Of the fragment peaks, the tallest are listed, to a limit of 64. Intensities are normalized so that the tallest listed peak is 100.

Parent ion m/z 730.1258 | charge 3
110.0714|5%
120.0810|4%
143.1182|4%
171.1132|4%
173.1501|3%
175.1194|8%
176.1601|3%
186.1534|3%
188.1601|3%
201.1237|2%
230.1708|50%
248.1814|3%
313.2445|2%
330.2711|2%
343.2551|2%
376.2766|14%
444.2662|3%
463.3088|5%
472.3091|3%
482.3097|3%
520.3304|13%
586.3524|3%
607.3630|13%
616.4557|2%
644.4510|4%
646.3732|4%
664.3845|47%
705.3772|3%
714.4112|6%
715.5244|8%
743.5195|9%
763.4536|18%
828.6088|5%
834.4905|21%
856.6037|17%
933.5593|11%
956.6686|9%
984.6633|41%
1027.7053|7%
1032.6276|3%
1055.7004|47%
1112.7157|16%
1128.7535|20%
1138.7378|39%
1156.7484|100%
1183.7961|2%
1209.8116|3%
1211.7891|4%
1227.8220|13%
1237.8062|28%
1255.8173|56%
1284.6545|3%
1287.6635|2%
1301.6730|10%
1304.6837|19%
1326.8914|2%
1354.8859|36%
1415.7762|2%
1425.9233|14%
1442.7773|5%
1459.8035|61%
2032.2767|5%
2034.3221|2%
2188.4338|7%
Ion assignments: b(7) (1156.75) | b(8) (1255.82) | intact tag (230.17) | b(6) (1055.70) | y(5) (664.38) | b(5) (984.66) | b(7)-18 (1138.74) | b(9) (1354.89) | b(8)-18 (1237.81) | y(7) (834.49) | a(7) (1128.75) | y(6) (763.45) | b(4) (856.60) | y(1) (376.28) | b(10) (1425.92) | a(8) (1227.82) | y(3) (520.33) | y(4) (607.36) | y(8) (933.56) | a(5) (956.67) | b(3) (743.52) | a(3) (715.52) | a(6) (1027.71) | a(4) (828.61) | y(2) (463.31) | b(2) (644.45) | y(5)-18 (646.37) | int(VA) (171.11) | int(VA-28) (143.12) | y(9) (1032.63) | a(9) (1326.89) | int(TV) (201.12) | a(2) (616.46)
Call: [TMT6plex]-GK[TMT6plex]VLQATVVAVGSGSK[TMT6plex]
Assignment confidence: 0.99
Not ruled out: nothing close
Modifications: a TMT 6/10/11-plex tag on the N-terminus, a TMT 6/10/11-plex tag on K2 and a TMT 6/10/11-plex tag on K16
Chemical formula: C89[13C]12H177N22[15N]3O27
From protein: 10 kDa heat shock protein, mitochondrial (HSPE1, P61604)
Location: 39-54
Taxon: Homo sapiens
Order taken from the database: G1-K2

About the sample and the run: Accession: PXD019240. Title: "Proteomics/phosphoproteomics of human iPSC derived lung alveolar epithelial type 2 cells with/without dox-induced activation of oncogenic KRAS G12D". Source organism: Homo sapiens. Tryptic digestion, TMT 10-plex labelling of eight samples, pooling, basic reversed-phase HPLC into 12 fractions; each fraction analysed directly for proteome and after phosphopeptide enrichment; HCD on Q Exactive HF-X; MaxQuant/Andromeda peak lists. The sample: strain: iPSC line with NKX2-1 GFP and SFTPC tdTomato reporters; material: iPSC-derived alveolar epithelial type 2 cells; genotype: doxycycline-inducible KRAS G12D in AAVS1; extract: whole proteome; tmt mix: doxycycline vs vehicle. Protease for the digest: trypsin. The spectra were recorded on Q Exactive HF-X. Processing: isotope clusters collapsed and converted to charge 1; other peaks left as measured.